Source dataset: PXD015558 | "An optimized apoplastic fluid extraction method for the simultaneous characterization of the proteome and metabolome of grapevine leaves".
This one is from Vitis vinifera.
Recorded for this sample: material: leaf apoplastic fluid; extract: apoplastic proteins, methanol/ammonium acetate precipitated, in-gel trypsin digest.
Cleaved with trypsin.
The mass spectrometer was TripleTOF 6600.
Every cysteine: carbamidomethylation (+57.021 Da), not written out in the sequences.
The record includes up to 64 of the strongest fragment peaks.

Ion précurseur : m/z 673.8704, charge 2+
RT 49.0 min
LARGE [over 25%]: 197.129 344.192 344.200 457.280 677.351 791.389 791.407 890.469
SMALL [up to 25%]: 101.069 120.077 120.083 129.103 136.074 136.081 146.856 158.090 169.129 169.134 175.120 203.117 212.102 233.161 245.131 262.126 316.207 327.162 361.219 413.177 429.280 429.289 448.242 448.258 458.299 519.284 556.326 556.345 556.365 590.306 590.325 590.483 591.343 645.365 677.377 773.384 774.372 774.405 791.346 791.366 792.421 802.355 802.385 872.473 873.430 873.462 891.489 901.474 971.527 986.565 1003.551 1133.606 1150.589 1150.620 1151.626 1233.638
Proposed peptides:
  [+26.0157]-IGFLVNSAASVSR [fairly confident, 85%]
PTMs: an acetaldehyde adduct on the N-terminus; Mass error: -6.8 ppm; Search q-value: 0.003; Precursor neutral mass: 1345.726 Da
Matched peaks: 344.200 (b3); 344.192 (y3-NH3); 197.129 (b2); 791.407 (y8); 890.469 (y9); 457.280 (b4); 677.351 (y7); 792.421 (y8 isotope); 519.284 (y5); 1003.551 (y10); 590.325 (y6); 556.345 (b5); 429.289 (a4); 169.134 (a2); 774.372 (y8-NH3); 873.430 (y9-NH3); 1151.626 (y11 isotope); 1150.620 (y11); 120.083 (imm(F)); 316.207 (a3); 448.258 (y4); 158.090 (y1-NH3); 175.120 (y1); 872.473 (y9-H2O); 986.565 (b10); 1133.606 (y11-NH3); 245.131 (y2-NH3); 361.219 (y3); 773.384 (y8-H2O)